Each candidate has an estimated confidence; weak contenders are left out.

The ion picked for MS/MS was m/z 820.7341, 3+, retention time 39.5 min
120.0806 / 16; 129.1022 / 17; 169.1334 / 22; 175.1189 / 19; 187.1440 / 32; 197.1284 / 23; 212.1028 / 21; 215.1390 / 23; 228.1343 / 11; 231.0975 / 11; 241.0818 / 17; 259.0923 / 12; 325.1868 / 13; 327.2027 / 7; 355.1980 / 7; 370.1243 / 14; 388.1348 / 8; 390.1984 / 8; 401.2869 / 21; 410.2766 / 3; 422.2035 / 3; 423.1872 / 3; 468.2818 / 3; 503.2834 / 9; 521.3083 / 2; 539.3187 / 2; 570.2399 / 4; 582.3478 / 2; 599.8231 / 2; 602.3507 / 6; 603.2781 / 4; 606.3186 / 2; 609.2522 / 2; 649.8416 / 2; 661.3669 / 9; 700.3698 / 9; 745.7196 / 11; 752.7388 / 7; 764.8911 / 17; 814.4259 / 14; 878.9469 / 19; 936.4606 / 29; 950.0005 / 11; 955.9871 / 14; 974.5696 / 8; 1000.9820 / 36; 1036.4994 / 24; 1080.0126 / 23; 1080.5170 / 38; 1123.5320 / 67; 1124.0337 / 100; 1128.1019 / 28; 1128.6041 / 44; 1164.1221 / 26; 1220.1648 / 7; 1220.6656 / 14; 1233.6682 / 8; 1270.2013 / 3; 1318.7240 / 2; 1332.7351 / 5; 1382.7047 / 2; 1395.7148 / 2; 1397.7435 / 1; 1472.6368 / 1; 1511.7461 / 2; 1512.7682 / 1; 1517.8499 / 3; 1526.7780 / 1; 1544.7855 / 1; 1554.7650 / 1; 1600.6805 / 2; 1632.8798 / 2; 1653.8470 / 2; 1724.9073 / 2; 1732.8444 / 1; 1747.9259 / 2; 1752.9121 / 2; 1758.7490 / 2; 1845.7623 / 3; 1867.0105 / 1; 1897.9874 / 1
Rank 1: LTSSAEDEVETTYSRFQDLIR
Est. probability: 99%
Other contenders: none
Mods: none
Precursor mass error: -0.5 ppm
Matched intensity: 54%
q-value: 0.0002
Source protein: Probable helicase with zinc finger domain (HELZ, P42694)
Residues: 1561-1581
Taxon: Homo sapiens
Stretches of unproven order: L1-T2, T12-D18
Annotated peaks:
175.1189,y1 +R
401.2869,y3 +LI
649.8416,y10++
700.3698,y11++ +T
764.8911,y12++ +E
814.4259,y13++ +V
878.9469,y14++ +E
936.4606,y15++ +D
1000.9820,y16++ +E
1036.4994,y17++ +A
1080.0126,y18++ +S
1123.5320,y19++ +S
215.1390,b2 +LT
1382.7047,y11-NH3
1511.7461,y12-NH3
197.1284,b2-H2O
187.1440,a2
120.0806,imm F
1080.5170,y18++ iso1
1124.0337,y19++ iso1

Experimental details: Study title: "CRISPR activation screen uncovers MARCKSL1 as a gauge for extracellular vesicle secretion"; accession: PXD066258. The sample was sourced from Homo sapiens. Proteins were subjected to digestion with trypsin. The method of fragmentation was HCD.